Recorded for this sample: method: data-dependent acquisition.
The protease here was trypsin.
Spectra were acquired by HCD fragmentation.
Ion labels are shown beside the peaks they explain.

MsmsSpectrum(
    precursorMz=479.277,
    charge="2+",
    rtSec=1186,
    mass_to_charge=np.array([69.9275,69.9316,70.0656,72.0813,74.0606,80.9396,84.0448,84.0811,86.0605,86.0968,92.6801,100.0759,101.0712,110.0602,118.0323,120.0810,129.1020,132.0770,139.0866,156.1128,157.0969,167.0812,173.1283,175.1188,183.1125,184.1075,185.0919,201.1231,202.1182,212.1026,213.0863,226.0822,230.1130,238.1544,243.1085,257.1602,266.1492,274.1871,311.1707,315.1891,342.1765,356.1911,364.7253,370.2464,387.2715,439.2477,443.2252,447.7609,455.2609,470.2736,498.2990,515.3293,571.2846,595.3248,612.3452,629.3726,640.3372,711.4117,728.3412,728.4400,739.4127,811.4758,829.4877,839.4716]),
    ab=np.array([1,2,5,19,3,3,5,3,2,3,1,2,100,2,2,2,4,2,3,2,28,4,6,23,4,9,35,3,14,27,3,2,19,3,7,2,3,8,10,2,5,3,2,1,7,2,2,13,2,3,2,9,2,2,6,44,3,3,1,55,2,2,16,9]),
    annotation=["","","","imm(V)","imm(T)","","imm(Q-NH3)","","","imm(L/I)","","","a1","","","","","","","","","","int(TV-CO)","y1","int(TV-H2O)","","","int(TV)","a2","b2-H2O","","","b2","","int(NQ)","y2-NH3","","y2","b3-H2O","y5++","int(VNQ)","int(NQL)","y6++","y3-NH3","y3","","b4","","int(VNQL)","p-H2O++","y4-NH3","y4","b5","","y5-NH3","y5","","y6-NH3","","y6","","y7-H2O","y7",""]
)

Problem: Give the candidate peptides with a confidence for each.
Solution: [Carbamidomethyl]-ATVNQLVR, probability 0.85; or another sequence or form, probability 0.15

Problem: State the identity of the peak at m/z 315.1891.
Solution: The signal at m/z 315.1891 corresponds to y5++, namely the last 5 residues (NQLVR), charge 2+.

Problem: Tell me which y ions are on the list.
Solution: y1, y2, y3, y4, y5, y6 and y7.

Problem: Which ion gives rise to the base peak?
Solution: Ion a1 is the peak at m/z 101.0712: the first residue (A), charge 1+, minus CO.

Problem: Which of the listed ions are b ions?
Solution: b2, b4 and b5.